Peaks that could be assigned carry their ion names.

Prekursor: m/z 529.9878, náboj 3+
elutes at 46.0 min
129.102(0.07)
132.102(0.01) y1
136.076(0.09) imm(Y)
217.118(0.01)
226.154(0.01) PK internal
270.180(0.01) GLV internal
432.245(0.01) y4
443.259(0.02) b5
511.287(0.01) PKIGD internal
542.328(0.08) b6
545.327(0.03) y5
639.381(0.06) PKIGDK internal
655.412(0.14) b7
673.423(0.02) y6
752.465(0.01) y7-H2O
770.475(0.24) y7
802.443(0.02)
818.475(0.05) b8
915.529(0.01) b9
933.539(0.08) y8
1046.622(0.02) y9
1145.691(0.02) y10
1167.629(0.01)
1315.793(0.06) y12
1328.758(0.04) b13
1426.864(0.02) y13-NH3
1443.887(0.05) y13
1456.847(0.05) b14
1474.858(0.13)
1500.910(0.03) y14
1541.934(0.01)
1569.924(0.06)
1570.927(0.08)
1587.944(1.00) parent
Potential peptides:
* SGKGLVIYPKIGDKL: confident, 99%
Formula: C74H126N18O20
Intensity explained: 85%
Observed mass: 1586.942 Da
Residues whose order the peaks leave open: G4-L5, G12-D13

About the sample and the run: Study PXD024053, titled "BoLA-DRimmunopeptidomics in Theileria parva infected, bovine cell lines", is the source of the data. Sample source (organism): Bos taurus. Immunopeptidomics of Theileria parva-infected bovine lymphocyte cell lines with defined BoLA genotypes, to identify parasite peptides presented by BoLA-I and BoLA-DR as candidate T-cell antigens. These runs hold BoLA-DR (ILA-21) eluted peptides from individual cell lines, split into pooled odd and even HPLC fractions. No protease step here; the peptides were measured undigested.